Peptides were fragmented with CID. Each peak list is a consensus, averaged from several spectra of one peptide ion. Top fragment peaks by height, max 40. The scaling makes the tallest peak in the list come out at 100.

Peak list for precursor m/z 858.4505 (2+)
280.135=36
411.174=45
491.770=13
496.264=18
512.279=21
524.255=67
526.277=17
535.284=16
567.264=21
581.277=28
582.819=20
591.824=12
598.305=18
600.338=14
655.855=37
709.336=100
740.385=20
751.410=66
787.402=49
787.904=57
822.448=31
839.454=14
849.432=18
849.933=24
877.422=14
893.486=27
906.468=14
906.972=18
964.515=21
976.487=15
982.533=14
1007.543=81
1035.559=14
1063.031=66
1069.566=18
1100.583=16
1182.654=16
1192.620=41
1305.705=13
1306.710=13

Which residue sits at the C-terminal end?
It is lysine (K).

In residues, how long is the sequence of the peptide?
A total of 16 residues.

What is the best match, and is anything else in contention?
1) AAHMLGQPAVLDFFAK, probability 0.99

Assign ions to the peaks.
280.135: b3
411.174: b4
496.264: a5
512.279: y4
524.255: b5
581.277: b6
709.336: b7
740.385: y6
787.402: y14^2
787.904: y14^2 isotope
839.454: y7
849.432: parent-H2O^2
849.933: parent-NH3^2
877.422: b9
976.487: b10
1007.543: y9
1192.620: y11
1305.705: y12
1306.710: y12 isotope

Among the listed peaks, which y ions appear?
y4, y6, y7, y9, y11, y12 and y14.

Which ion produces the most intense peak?
Ion: b7. m/z: 709.336. Corresponds to the first 7 residues (AAHMLGQ), charge 1+.

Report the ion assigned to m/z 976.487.
m/z 976.487 is labelled b10, which refers to the first 10 residues (AAHMLGQPAV), charge 1+.